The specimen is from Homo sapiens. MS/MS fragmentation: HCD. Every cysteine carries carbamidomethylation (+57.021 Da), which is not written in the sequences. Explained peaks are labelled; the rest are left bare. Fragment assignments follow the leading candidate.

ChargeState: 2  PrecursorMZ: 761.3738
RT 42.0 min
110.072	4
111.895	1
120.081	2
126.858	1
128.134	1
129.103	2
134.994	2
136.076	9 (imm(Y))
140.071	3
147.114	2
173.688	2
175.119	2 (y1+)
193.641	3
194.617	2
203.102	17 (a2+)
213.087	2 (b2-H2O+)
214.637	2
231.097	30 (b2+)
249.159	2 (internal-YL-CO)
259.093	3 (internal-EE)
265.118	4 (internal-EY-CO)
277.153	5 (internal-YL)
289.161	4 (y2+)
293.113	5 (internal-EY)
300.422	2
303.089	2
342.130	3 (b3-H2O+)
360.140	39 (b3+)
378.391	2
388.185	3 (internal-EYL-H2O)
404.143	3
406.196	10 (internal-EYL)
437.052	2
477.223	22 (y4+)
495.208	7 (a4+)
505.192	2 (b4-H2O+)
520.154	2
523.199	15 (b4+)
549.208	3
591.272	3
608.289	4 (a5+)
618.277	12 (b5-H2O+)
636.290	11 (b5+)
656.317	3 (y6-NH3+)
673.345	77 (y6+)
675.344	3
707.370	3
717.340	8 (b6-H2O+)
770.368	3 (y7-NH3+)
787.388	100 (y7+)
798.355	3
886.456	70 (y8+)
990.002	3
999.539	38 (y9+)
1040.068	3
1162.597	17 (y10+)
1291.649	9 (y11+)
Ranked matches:
#1 TEEYLVNPVGMNR: firm
Mods: none
Precursor error: +2.4 ppm
Matched intensity: 90%
Protein: Sex comb on midleg-like protein 4 (SCML4, Q8N228)
Species: Homo sapiens
Precursor neutral mass: 1520.733 Da